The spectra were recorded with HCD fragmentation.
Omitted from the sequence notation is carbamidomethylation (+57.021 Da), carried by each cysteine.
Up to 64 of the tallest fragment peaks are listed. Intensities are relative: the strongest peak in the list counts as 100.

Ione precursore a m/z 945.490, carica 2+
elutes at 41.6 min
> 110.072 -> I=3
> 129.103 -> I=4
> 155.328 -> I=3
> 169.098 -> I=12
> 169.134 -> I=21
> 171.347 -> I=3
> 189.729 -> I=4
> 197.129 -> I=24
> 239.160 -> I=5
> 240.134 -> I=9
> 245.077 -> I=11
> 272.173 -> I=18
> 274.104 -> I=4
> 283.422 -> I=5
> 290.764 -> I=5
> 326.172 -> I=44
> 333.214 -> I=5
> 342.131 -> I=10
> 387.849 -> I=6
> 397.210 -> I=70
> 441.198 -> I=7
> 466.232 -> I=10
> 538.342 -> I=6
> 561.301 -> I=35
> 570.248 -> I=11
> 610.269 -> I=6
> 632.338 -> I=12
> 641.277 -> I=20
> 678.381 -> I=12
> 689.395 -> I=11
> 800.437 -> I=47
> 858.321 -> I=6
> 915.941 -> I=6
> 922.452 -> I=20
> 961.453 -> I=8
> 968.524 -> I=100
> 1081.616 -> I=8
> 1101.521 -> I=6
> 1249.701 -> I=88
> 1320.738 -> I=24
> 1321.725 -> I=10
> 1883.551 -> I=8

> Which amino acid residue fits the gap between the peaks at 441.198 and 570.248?
Observed difference: 129.050. Matching residue: glutamate (E). Residue mass: 129.043.

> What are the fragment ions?
m/z 333.214: y3+
m/z 561.301: y5+
m/z 632.338: y6+
m/z 800.437: y8+
m/z 968.524: y10+
m/z 1081.616: y11+
m/z 1249.701: y13+
m/z 1320.738: y14+
m/z 245.077: b2+
m/z 342.131: b3+
m/z 441.198: b4+
m/z 570.248: b5+
m/z 641.277: b6+
m/z 922.452: b9+
m/z 129.103: y1-H2O+
m/z 169.098: AP internal
m/z 169.134: PV-CO internal
m/z 197.129: PV internal
m/z 240.134: APA internal
m/z 326.172: EPV internal
m/z 397.210: PVEA internal

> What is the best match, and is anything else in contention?
DEPVEAPALPAPAAPMVSK (99%)

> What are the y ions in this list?
y3, y5, y6, y8, y10, y11, y13 and y14.

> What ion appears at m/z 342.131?
Ion: b3+. m/z: 342.131. Corresponds to the first 3 residues (DEP), charge 1+.